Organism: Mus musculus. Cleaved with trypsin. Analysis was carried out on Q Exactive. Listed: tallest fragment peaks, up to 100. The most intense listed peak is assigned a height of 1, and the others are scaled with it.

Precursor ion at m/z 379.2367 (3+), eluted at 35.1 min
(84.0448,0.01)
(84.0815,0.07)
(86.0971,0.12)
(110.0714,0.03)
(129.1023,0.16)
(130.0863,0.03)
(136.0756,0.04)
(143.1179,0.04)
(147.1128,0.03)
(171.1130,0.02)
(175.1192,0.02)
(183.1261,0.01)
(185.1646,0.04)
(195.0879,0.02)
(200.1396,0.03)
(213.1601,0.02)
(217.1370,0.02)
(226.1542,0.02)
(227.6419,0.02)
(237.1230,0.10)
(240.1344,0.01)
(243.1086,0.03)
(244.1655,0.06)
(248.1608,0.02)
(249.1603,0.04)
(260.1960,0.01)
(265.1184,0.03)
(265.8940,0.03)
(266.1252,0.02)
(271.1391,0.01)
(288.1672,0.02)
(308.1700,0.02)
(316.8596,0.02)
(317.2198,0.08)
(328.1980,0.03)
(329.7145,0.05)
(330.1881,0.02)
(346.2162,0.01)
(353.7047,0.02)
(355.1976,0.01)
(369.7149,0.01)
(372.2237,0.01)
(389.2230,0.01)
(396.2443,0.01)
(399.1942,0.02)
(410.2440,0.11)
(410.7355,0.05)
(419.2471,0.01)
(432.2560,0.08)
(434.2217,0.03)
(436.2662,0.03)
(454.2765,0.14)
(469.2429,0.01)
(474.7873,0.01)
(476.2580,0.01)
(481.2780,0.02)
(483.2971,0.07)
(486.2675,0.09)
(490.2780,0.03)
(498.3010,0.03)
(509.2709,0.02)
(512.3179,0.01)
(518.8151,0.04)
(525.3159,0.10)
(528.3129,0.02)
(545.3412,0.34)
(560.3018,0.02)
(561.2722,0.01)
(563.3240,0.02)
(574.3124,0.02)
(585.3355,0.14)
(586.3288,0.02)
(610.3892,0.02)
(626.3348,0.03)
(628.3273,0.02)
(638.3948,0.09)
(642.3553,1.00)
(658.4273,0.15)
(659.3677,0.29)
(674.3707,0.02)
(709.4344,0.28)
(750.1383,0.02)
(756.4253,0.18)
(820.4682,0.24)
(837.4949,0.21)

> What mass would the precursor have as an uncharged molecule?
1134.688 Da; that is (m/z − 1.00728) times 3.

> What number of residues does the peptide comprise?
11 residues in total.

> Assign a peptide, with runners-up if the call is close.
{"VAKQALAHGLK": 0.99}

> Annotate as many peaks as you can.
imm Q-NH3 = 84.04; imm K-NH3 = 84.08; imm L/I = 86.10; imm H = 110.07; y1-H2O = 129.10; y1-NH3 = 130.09; a2 = 143.12; y1 = 147.11; b2 = 171.11; y4++ = 227.64; y2 = 260.20; int AHG = 266.13; int HGL = 308.17; y3 = 317.22; int AKQ = 328.20; b8++ = 410.24; y8-NH3++ = 410.74; y8++ = 419.25; y4-H2O = 436.27; y4 = 454.28; y9-NH3++ = 474.79; b5-NH3 = 481.28; y9++ = 483.30; b5 = 498.30; y10++ = 518.82; y5 = 525.32; y6 = 638.39; y7 = 709.43; y8-NH3 = 820.47; y8 = 837.49

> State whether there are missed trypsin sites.
1: after K3.

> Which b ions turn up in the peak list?
b2, b5 and b8.

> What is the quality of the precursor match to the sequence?
Using the theoretical m/z of 379.2364, one obtains an error of +0.8 ppm.

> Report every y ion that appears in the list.
y1, y2, y3, y4, y5, y6, y7, y8, y9 and y10.